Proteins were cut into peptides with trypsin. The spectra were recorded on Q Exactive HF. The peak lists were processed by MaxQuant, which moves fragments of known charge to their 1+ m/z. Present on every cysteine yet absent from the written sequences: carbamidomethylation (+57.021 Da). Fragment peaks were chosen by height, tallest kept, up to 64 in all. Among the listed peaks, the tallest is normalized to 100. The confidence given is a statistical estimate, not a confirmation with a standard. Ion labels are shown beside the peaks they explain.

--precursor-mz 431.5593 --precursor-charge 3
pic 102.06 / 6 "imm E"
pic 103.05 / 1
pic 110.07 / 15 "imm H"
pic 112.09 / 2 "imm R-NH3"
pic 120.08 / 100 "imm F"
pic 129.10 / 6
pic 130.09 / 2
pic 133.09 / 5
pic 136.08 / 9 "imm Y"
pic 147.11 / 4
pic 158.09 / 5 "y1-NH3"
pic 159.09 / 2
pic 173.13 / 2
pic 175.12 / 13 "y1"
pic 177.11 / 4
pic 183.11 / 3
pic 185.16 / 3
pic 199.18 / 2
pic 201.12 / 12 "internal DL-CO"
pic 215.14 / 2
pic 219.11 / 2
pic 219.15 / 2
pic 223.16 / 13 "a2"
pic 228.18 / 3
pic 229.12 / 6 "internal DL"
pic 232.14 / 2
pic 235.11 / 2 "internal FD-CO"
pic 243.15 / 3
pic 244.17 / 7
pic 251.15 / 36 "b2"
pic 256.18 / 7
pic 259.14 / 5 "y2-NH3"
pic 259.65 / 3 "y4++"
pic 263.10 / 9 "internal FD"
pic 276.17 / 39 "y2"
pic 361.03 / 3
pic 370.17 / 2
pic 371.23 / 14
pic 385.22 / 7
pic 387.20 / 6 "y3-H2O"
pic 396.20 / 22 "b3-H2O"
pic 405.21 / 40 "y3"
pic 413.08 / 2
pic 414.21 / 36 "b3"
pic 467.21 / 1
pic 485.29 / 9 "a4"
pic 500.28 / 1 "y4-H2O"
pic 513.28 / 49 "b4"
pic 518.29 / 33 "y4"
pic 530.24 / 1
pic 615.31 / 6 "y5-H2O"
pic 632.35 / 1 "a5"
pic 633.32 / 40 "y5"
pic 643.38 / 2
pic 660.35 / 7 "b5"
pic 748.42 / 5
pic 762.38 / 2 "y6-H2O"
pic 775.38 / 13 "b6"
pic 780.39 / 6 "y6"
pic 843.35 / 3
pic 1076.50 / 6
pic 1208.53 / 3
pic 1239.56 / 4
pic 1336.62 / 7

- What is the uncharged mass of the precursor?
  The calculation (m/z − 1.00728) × 3 returns 1291.656 Da.

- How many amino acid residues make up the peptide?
  The peptide is 10 residues long.

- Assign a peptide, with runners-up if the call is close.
  HLYVFDLETR
Certainty: 99%
Alternatives: none found

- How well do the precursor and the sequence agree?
  We calculate m/z 431.5593, so the error is 0.0 ppm.